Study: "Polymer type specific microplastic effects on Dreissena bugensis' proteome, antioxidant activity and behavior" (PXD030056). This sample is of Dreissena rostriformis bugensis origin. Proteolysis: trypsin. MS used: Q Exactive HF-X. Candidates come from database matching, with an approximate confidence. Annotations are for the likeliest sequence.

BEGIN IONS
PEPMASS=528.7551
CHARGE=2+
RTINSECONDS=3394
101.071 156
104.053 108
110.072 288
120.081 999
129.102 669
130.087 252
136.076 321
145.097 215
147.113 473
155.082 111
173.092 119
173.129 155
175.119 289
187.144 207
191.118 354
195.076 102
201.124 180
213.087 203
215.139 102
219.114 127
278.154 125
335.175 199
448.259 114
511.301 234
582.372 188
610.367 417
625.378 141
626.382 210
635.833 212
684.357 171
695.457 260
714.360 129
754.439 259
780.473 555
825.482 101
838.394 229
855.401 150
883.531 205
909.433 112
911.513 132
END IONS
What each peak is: 147.113 [y1 +K], 838.394 [y7], 909.433 [y8 +A], 219.114 [b2 +FA], 129.102 [y1-H2O], 130.087 [y1-NH3], 191.118 [a2], 101.071 [imm Q], 120.081 [imm F], 136.076 [imm Y]
Sequence: FADYDAQVK (90%)
Chemical formula: C48H69N11O16
Theoretical neutral mass: 1055.4924 Da
Precursor error: +3.1 ppm
Bonds covered: 3 of 8
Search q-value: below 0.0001
Protein match: TAR DNA-binding protein 43 (DPMN_124095, A0A9D4JTI7)
Position in protein: 157-165
Residues whose order the peaks leave open: D3-V8